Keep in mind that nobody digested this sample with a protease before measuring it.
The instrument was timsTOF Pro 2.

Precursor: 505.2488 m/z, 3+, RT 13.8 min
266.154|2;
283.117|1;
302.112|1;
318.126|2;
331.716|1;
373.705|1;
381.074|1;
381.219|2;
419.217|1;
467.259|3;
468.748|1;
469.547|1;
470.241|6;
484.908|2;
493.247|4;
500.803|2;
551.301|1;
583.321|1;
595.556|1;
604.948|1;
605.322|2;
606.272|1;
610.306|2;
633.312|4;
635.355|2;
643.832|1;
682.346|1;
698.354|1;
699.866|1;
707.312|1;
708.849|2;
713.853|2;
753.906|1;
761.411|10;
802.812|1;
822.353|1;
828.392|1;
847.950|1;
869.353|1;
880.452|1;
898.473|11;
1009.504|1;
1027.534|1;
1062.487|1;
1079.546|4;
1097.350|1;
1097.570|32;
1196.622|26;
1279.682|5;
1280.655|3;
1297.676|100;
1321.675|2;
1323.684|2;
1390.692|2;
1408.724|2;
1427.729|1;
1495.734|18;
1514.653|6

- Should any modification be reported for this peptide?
  Nope.

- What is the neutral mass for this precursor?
  Computed: 1512.725 Da. Method: (m/z − 1.00728) × 3.

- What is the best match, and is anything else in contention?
  * SETVAQHKEERLS [firm, 99%]

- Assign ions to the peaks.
  318.126 = b3, 381.219 = y6²⁺, 470.241 = b5-H2O, 633.312 = y5, 713.853 = y12²⁺, 761.411 = y6, 880.452 = y7-H2O, 898.473 = y7, 1009.504 = y8-NH3, 1079.546 = y9-H2O, 1097.570 = y9, 1196.622 = y10, 1279.682 = y11-H2O, 1280.655 = y11-NH3, 1297.676 = y11, 1390.692 = b12-H2O, 1408.724 = b12